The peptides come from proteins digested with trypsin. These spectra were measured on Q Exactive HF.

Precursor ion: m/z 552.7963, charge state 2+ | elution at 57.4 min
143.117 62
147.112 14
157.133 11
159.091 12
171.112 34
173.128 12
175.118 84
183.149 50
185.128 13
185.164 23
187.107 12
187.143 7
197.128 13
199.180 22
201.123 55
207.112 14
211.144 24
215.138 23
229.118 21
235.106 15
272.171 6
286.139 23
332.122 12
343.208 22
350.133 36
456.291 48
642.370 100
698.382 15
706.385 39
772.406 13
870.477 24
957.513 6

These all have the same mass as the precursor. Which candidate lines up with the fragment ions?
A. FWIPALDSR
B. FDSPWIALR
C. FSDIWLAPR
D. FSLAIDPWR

Option C: FSDIWLAPR. Matched b and y ions by option: 2 for A, 3 for B, 9 for C and 4 for D.

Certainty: 0.99
Fragment ions: y5 642.370, y1 175.118, DI-CO internal 201.123, y4 456.291, b3 350.133, y7 870.477, y3 343.208, DI internal 229.118, b2 235.106, a2 207.112, LA internal 185.128, b3-H2O 332.122, immonium W 159.091, LA-CO internal 157.133, y8 957.513, y2 272.171